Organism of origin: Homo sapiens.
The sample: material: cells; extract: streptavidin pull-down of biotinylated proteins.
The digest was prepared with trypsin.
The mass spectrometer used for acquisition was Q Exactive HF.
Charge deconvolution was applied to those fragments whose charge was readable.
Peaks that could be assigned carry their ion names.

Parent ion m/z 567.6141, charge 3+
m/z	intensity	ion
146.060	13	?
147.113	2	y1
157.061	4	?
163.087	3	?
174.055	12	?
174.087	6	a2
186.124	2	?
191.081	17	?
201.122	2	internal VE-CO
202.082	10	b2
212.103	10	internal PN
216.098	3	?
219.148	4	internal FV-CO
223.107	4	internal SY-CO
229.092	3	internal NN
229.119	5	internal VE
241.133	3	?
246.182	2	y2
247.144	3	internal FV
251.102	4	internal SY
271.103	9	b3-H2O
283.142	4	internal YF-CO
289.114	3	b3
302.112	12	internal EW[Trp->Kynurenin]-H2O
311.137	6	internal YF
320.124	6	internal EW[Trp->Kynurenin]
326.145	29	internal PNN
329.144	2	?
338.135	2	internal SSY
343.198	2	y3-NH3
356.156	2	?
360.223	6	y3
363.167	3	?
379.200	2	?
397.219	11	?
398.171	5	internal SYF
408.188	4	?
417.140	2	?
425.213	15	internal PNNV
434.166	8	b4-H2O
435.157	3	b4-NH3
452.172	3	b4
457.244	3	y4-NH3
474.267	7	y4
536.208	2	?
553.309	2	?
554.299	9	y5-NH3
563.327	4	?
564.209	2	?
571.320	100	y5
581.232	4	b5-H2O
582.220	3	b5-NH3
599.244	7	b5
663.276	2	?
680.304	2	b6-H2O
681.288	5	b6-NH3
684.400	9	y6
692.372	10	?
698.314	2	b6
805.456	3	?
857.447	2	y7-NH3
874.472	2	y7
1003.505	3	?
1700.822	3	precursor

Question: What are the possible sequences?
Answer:
  NSSYFVEW[Trp->Kynurenin]IPNNVK (prob. 90%)

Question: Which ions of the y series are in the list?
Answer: y1, y2, y3, y4, y5, y6 and y7.

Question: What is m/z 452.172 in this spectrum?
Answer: m/z 452.172, ion b4, the first 4 residues (NSSY), charge 1+.

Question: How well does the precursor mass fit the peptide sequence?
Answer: Expected m/z 567.6141; deviation -0.1 ppm.

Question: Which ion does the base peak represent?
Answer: m/z 571.320 = y5; the last 5 residues (PNNVK), charge 1+.